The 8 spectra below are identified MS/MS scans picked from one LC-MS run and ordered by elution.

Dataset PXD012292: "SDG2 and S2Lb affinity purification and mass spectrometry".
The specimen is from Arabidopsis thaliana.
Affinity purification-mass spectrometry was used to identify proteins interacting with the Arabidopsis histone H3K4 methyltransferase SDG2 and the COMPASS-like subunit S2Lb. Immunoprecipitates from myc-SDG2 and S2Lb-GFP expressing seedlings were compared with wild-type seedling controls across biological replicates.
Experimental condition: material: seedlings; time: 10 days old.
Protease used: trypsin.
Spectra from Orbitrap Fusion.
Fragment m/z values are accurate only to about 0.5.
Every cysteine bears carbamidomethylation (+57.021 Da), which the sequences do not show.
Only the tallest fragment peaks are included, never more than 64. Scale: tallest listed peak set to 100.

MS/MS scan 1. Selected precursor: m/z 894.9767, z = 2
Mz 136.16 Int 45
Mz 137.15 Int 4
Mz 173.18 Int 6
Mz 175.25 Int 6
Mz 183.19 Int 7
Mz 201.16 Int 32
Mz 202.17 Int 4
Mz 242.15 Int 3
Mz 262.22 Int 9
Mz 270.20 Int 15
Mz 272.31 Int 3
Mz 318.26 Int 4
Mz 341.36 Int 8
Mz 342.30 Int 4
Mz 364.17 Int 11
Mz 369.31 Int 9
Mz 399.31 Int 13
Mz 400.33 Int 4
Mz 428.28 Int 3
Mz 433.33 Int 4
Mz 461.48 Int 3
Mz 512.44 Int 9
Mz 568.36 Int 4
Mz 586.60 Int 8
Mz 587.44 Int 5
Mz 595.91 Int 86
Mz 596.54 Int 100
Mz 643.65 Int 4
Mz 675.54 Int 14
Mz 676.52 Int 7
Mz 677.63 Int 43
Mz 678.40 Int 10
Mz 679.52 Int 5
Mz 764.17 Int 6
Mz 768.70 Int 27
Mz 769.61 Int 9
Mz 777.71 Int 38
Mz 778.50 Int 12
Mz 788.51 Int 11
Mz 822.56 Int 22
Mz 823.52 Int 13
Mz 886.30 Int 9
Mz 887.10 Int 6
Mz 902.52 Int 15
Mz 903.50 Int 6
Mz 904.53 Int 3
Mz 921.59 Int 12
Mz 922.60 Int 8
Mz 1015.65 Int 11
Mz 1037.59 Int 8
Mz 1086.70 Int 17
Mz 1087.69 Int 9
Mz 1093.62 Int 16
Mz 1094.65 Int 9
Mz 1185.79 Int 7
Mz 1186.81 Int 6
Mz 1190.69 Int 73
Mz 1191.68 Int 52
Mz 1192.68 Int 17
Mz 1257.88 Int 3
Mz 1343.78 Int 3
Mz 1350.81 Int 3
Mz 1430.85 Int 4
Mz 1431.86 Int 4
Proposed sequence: SATVSSAVAINPTQISSR
Assignment confidence: 90%
What each peak is:
mz,ion
175.25,y1
242.15,b3-H2O
262.22,y2
341.36,b4-H2O
428.28,b5-H2O
675.54,a8
788.51,y7
886.30,parent-H2O 2+
902.52,y8
903.50,y8 iso1
1015.65,y9
1086.70,y10
1087.69,y10 iso1
1185.79,y11
1186.81,y11 iso1
1343.78,y13
1430.85,y14
1431.86,y14 iso1

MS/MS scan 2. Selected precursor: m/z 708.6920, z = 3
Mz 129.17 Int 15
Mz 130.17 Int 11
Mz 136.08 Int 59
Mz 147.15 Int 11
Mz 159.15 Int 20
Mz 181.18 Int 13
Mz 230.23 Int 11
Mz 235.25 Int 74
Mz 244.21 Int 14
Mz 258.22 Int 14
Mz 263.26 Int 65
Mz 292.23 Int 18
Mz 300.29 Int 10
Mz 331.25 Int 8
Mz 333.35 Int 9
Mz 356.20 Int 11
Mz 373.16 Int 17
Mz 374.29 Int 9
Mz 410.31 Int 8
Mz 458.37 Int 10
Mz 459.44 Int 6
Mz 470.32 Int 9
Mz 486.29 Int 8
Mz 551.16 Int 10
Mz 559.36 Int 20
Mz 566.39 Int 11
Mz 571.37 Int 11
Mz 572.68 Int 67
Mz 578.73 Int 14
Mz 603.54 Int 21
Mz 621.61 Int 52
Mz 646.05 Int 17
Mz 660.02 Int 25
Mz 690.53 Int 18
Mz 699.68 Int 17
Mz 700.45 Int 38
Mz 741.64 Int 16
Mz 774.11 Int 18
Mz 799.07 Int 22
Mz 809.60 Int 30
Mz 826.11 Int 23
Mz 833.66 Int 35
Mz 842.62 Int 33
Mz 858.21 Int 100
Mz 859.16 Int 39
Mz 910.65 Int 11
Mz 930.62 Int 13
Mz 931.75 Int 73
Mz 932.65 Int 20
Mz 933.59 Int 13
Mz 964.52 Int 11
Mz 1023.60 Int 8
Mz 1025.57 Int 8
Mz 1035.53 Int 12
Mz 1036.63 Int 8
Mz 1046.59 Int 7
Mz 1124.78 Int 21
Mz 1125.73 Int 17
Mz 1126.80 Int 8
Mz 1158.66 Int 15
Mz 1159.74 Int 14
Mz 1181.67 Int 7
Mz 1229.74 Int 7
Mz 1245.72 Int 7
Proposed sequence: YVFPASTLGYAHGVAAGM(+15.99)APK
Assignment confidence: 90%
What each peak is:
mz,ion
129.17,y1-H2O
136.08,immonium Y
147.15,y1
235.25,a2
244.21,y2
263.26,b2
331.25,y7 2+
333.35,b6 2+
410.31,b3
572.68,y18 3+
621.61,y19 3+
774.11,y16 2+
809.60,y17 2+
858.21,y18 2+
931.75,y19 2+
1025.57,y11
1245.72,y13

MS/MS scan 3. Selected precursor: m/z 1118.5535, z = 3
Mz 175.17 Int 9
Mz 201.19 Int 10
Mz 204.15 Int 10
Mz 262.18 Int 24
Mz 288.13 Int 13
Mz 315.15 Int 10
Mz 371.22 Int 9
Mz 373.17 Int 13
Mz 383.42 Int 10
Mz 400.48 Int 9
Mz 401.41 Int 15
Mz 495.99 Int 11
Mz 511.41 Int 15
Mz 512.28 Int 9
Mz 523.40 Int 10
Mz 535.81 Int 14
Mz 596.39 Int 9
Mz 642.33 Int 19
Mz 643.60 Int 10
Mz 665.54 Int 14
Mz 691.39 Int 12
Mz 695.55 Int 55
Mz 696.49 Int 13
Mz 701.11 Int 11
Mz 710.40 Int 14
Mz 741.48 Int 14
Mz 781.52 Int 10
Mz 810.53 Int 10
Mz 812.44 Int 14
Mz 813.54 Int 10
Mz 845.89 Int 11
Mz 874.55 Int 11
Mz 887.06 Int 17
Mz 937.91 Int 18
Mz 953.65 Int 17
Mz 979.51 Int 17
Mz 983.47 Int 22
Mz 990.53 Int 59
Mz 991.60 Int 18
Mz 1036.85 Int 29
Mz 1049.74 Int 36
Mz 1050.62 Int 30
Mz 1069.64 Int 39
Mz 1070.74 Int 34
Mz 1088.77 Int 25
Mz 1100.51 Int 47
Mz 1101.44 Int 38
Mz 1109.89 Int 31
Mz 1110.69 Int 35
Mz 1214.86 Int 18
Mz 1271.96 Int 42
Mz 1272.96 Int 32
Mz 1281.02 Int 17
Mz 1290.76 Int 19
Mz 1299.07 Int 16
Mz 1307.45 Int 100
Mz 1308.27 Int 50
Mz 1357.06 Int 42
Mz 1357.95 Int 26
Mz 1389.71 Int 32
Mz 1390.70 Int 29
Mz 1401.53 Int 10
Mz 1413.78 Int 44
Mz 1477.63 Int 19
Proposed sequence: AESLQLVANQTTPKPGSEIPSSQPLDSNSDSR
Assignment confidence: 90%
What each peak is:
mz,ion
175.17,y1
201.19,b2
262.18,y2
288.13,b3
401.41,b4
495.99,y9 2+
511.41,b5-H2O
642.33,b6
665.54,y6
695.55,y13 2+
741.48,b7
812.44,b8
983.47,b19 2+
990.53,y9
991.60,y9 iso1
1049.74,y20 2+
1100.51,y21 2+
1109.89,b22-H2O 2+
1214.86,y23 2+
1271.96,y24 2+
1307.45,y25 2+
1357.06,y26 2+
1389.71,y13
1390.70,y13 iso1
1477.63,y28 2+

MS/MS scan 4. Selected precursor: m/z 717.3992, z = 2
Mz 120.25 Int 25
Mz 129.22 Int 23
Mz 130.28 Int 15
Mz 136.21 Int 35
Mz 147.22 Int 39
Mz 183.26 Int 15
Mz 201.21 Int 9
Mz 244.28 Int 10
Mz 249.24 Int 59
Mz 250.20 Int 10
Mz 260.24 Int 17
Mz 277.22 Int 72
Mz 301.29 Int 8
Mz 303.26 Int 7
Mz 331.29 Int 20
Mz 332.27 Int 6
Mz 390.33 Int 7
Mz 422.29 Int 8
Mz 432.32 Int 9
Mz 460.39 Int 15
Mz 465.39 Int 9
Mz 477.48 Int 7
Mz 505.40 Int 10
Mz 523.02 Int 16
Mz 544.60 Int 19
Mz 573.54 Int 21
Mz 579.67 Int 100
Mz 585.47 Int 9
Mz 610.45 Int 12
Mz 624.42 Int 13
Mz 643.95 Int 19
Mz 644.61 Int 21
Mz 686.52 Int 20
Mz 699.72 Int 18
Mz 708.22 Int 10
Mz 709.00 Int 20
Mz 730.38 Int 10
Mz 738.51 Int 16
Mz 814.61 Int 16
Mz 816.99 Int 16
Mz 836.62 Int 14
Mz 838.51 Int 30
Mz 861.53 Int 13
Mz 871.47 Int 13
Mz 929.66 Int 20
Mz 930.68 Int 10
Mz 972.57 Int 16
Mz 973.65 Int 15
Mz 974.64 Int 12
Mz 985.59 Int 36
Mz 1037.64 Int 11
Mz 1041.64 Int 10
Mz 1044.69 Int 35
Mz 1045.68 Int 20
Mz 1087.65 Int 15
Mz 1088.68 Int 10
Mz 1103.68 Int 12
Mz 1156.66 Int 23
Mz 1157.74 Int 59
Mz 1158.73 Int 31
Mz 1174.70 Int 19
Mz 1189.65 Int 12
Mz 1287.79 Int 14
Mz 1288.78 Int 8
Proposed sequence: FELDDKILEALK
Assignment confidence: 99%
What each peak is:
mz,ion
129.22,y1-H2O
147.22,y1
249.24,a2
260.24,y2
277.22,b2
331.29,y3
390.33,b3
460.39,y4
465.39,y8 2+
477.48,a4
505.40,b4
523.02,y9 2+
573.54,y5
579.67,y10 2+
643.95,y11 2+
686.52,y6
730.38,b6-H2O
814.61,y7
861.53,b7
929.66,y8
930.68,y8 iso1
1044.69,y9
1045.68,y9 iso1
1103.68,b9
1156.66,b10-H2O
1157.74,y10
1158.73,y10 iso1
1174.70,b10
1287.79,b11
1288.78,b11 iso1

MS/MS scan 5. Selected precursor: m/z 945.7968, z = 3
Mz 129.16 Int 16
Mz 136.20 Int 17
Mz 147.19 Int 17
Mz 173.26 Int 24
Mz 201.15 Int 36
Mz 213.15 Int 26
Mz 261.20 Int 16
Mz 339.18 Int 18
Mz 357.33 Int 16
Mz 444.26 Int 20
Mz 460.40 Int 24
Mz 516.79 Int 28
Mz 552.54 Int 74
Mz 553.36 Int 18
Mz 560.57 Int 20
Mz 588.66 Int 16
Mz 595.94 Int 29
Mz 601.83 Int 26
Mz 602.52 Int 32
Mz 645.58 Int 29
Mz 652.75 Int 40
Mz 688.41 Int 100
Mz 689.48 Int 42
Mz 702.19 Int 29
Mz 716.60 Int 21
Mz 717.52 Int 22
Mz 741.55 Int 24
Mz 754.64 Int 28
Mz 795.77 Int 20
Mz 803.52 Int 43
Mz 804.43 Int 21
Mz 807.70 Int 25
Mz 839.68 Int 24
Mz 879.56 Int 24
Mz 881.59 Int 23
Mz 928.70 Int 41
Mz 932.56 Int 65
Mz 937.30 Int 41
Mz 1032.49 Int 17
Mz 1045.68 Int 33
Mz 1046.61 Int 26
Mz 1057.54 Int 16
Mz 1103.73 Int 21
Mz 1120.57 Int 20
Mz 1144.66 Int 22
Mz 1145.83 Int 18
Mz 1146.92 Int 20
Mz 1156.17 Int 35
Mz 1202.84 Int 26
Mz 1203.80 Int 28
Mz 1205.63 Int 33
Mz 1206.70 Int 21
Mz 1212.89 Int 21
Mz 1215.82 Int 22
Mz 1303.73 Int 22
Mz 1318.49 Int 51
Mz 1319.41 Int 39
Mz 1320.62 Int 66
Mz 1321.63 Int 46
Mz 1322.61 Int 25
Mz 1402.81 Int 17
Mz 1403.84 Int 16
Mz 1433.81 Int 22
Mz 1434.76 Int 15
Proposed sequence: ISPDIAEQHQLAVIDCLEDPDDTLK
Assignment confidence: 90%
What each peak is:
mz,ion
129.16,y1-H2O
147.19,y1
173.26,a2
201.15,b2
560.57,b10 2+
652.75,b12 2+
688.41,y6
689.48,y6 iso1
702.19,b13 2+
717.52,y12 2+
803.52,y7
804.43,y7 iso1
879.56,y23 3+
932.56,y8
1045.68,y9
1046.61,y9 iso1
1205.63,y10
1206.70,y10 iso1
1303.73,b12
1318.49,y23 2+
1320.62,y11
1321.63,y11 iso1
1402.81,b13
1403.84,b13 iso1
1433.81,y12
1434.76,y12 iso1

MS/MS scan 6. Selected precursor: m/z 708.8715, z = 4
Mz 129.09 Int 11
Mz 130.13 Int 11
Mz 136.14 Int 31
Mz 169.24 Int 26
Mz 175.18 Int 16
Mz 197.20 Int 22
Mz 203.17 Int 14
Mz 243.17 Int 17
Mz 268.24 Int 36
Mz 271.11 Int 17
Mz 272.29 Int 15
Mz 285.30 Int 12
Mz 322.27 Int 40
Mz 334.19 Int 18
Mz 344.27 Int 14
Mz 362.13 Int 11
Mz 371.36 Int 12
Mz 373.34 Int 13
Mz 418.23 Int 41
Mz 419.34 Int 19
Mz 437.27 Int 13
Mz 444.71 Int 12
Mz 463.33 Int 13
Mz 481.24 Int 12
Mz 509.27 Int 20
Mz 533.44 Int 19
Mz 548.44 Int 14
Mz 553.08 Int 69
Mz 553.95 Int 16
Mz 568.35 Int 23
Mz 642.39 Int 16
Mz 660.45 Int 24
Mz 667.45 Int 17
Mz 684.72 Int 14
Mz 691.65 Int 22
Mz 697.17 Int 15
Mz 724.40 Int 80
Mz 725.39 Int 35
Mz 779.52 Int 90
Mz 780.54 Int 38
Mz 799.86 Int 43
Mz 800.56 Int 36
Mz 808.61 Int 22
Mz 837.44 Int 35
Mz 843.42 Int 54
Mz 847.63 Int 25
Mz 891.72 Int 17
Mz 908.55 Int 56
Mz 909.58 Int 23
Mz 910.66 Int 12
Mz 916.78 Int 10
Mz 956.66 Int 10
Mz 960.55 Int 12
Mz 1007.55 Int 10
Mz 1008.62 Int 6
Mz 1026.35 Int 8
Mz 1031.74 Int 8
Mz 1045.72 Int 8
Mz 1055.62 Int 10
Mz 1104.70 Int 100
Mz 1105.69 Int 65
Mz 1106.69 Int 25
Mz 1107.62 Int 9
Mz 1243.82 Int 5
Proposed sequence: TTGLTDAVQTGTGQLNGIPVALGVMDFR
Assignment confidence: 99%
What each peak is:
mz,ion
175.18,y1
203.17,b2
322.27,y2
373.34,b4
437.27,y3
553.08,y10 2+
568.35,y4
642.39,b7-H2O
660.45,b7
667.45,y5
724.40,y6
725.39,y6 iso1
808.61,b17 2+
837.44,y7
908.55,y8
909.58,y8 iso1
960.55,a10
1007.55,y9
1008.62,y9 iso1
1045.72,b11
1104.70,y10
1105.69,y10 iso1

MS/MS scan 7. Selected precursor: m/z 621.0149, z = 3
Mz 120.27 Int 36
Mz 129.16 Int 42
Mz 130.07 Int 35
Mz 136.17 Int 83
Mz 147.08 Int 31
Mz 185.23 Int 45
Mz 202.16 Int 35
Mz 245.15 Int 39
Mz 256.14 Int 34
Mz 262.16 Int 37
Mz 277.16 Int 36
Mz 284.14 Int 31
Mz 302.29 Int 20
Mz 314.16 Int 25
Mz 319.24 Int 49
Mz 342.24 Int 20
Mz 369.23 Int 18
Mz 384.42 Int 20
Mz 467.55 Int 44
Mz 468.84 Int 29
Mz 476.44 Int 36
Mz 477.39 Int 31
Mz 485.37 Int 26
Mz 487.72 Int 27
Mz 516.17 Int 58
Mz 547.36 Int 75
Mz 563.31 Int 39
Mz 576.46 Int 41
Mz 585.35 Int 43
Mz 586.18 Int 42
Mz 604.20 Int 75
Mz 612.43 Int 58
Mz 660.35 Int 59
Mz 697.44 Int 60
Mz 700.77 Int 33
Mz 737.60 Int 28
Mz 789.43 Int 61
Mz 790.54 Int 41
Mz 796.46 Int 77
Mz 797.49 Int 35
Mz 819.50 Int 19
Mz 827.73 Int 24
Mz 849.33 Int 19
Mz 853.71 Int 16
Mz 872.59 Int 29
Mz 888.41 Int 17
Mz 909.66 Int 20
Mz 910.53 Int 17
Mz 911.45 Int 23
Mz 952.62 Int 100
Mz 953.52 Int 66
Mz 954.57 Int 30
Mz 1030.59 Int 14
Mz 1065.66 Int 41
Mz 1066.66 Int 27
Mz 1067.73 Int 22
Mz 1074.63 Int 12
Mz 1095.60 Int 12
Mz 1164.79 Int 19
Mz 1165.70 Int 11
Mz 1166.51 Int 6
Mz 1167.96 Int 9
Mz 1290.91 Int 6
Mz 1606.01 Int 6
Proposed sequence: IAAGEALAVIYELGTLEK
Assignment confidence: 99%
What each peak is:
mz,ion
129.16,y1-H2O
136.17,immonium Y
147.08,y1
185.23,b2
256.14,b3
485.37,a6
547.36,y5
660.35,y6
697.44,b8
789.43,y7
796.46,b9
797.49,b9 iso1
909.66,b10
952.62,y8
953.52,y8 iso1
1065.66,y9
1066.66,y9 iso1
1164.79,y10
1165.70,y10 iso1
1606.01,y15

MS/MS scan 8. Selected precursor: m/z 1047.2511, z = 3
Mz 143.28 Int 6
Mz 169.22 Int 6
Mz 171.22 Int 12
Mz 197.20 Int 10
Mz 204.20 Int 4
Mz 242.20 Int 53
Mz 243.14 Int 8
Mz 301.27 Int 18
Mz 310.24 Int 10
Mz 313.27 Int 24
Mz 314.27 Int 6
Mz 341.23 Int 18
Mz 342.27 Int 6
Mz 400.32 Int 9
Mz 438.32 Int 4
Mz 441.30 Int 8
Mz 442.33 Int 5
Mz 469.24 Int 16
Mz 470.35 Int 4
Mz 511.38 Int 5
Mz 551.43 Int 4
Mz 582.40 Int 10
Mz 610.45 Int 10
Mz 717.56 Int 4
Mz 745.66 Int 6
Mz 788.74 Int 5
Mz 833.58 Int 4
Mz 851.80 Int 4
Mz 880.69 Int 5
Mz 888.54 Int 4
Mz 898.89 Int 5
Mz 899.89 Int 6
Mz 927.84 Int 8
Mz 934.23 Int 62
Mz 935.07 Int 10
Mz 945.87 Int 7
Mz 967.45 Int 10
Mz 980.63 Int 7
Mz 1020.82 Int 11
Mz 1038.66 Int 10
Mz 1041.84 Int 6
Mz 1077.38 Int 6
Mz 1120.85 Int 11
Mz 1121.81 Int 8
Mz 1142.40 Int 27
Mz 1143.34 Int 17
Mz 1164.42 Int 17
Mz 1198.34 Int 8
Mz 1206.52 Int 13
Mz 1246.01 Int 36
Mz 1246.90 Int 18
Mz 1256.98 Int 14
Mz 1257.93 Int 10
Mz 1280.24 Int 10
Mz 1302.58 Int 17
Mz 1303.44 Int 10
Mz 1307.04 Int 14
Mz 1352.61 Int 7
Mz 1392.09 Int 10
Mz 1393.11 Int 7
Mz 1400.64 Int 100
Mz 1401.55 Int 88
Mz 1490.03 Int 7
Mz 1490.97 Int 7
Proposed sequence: VAAVPVIYSSLQDGSYPQLLHLASLSGILK
Assignment confidence: 99%
What each peak is:
mz,ion
143.28,a2
171.22,b2
242.20,b3
313.27,a4
341.23,b4
438.32,b5
717.56,y7
745.66,y14 2+
934.23,y26 3+
1020.82,y19 2+
1038.66,y10
1077.38,y20 2+
1120.85,y21 2+
1164.42,y22 2+
1246.01,y23 2+
1302.58,y24 2+
1400.64,y26 2+ or b14
1490.03,y14
1490.97,y14 iso1